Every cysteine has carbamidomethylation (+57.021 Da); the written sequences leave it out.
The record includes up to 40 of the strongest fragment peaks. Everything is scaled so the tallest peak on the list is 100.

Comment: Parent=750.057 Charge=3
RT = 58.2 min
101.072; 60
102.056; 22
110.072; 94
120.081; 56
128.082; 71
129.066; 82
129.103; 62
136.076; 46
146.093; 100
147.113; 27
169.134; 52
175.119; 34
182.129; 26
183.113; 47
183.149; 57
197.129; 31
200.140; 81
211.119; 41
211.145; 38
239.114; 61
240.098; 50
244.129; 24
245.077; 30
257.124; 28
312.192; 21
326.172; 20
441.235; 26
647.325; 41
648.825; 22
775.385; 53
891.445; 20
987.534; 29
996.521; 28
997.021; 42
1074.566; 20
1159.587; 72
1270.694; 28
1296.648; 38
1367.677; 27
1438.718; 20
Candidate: QQPLTELAAHGDLVQGAAWSR
Confidence: 0.99
Elemental formula: C98H154N30O31
Matched intensity: 46%
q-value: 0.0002
Protein match: Coronin (CORO7, F7ALQ9)
Location: 158-178
Protein's organism: Equus caballus
Annotated peaks:
101.072; 60 <a1>
102.056; 22 <immonium E>
110.072; 94 <immonium H>
120.081; 56 <?>
128.082; 71 <?>
129.066; 82 <?>
129.103; 62 <?>
136.076; 46 <?>
146.093; 100 <?>
147.113; 27 <?>
169.134; 52 <?>
175.119; 34 <y1>
182.129; 26 <?>
183.113; 47 <?>
183.149; 57 <?>
197.129; 31 <?>
200.140; 81 <?>
211.119; 41 <?>
211.145; 38 <?>
239.114; 61 <b2-H2O>
240.098; 50 <b2-NH3>
244.129; 24 <?>
245.077; 30 <?>
257.124; 28 <b2>
312.192; 21 <PLT internal>
326.172; 20 <?>
441.235; 26 <PLTE internal>
647.325; 41 <y6>
648.825; 22 <y12++>
775.385; 53 <y7>
891.445; 20 <y17++>
987.534; 29 <y9>
996.521; 28 <y19++>
997.021; 42 <y19++ M+1>
1074.566; 20 <?>
1159.587; 72 <y11>
1270.694; 28 <?>
1296.648; 38 <y12>
1367.677; 27 <y13>
1438.718; 20 <y14>

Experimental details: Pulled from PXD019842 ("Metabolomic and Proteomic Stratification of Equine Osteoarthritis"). Sample organism: Equus caballus. Sample conditions: material: synovial fluid; extract: ProteoMiner depleted. Peptides were generated by digestion with trypsin. Mass spectrometer: Q Exactive.